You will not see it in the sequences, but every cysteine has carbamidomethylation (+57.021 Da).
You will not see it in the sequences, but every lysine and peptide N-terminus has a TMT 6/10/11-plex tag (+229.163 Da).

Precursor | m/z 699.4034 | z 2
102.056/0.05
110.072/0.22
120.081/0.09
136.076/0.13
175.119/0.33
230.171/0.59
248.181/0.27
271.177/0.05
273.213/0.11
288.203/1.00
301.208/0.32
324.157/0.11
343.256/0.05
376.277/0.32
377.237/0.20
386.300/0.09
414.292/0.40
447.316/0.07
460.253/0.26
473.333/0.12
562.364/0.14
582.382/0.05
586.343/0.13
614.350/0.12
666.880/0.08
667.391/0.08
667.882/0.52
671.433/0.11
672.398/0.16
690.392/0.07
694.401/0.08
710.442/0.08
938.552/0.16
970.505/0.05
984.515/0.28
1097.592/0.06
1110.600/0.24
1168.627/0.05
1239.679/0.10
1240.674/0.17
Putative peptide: ALPAQLDGDLR
Match probability: 99%
Modified residues: only the fixed ones; Chemical formula: C58[13C]4H105N16[15N]O19; Error: +3.2 ppm; Intensity explained: 55%; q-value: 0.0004; Taxon: Rattus norvegicus; Precursor neutral mass: 1396.792 Da; Residues whose order the peaks leave open: P3-A4, L6-D7, G8-D9
Peaks accounted for: y1 175.119, intact tag 230.171, y2-NH3 271.177, a1 273.213, y2 288.203, b1 301.208, a2 386.300, b2 414.292, y4 460.253, b4 582.382, parent-H2O(2+) 690.392, b5 710.442, b7 938.552, y9 984.515, y10 1097.592, b9 1110.600

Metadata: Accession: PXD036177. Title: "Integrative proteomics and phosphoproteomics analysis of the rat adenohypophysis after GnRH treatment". Biological source: Rattus norvegicus. Recorded for this sample: material: adenohypophysis; multiplexed conditions: negative control and GnRH (gonadorelin) treated. Digestion was done with trypsin. Instrument: Q Exactive HF; fragmentation: HCD.